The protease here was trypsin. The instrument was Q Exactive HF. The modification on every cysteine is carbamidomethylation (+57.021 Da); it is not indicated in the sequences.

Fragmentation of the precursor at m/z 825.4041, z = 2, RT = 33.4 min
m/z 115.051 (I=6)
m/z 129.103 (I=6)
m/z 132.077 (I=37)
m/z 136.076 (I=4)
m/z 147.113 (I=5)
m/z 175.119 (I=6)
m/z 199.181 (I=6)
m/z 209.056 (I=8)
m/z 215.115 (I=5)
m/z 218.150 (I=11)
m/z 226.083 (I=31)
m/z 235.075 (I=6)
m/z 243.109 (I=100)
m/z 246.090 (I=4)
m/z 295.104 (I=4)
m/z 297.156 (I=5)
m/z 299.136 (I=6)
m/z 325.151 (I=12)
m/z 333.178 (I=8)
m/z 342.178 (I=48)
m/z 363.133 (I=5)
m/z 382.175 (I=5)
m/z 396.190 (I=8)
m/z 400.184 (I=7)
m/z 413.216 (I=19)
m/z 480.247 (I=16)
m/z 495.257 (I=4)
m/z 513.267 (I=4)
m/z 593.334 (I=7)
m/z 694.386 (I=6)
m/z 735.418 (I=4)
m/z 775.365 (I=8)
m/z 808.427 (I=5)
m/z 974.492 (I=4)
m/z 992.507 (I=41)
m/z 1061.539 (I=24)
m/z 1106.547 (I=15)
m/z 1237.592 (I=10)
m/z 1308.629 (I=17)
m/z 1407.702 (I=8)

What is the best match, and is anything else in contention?
NQVAMNPSNTIFDAK [near certain, 99%]

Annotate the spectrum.
129.103 y1-H2O
147.113 y1
215.115 a2
218.150 y2
226.083 b2-NH3
243.109 b2
246.090 int(MN)
299.136 int(NPS)
325.151 b3-NH3
333.178 y3
342.178 b3
396.190 b4-NH3
400.184 int(PSNT)
413.216 b4
480.247 y4
513.267 int(PSNTI)
593.334 y5
694.386 y6
808.427 y7
974.492 y9-H2O
992.507 y9
1106.547 y10
1237.592 y11
1308.629 y12
1407.702 y13

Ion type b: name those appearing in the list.
b2, b3 and b4.